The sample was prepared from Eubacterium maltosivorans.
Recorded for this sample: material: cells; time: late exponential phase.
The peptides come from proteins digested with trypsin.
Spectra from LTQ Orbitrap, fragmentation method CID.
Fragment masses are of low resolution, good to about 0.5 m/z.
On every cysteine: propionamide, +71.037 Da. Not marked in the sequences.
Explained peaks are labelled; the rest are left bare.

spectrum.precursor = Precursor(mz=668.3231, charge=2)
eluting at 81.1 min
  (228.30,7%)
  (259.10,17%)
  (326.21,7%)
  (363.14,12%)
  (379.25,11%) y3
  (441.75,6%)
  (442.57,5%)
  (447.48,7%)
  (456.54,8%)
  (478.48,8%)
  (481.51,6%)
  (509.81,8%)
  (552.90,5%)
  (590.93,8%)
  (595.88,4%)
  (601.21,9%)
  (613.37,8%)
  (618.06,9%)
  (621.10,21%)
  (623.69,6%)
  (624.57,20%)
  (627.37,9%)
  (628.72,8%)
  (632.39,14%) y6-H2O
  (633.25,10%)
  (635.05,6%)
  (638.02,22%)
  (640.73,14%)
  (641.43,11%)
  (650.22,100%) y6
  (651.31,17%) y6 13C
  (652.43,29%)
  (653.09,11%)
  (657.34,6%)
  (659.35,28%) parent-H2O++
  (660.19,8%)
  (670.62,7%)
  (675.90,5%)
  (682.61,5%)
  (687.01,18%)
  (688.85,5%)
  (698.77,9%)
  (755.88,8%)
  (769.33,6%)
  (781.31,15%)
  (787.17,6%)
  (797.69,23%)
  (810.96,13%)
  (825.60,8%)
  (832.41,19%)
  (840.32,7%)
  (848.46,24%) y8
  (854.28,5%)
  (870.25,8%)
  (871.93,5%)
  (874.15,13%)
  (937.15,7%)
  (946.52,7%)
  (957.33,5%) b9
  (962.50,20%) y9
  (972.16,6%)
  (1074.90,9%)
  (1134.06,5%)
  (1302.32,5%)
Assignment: EMLNPTSAIM[Oxidation]GR
How sure: 90%
Monoisotopic mass: 1334.6323 Da
Backbone bonds with an ion: 4 of 11
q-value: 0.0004
Source protein: Dihydroxy-acid dehydratase (ilvD, A0A4P9C8D8)
Protein positions: 442-453
Protein's organism: Eubacterium maltosivorans
Precursor neutral mass: 1334.632 Da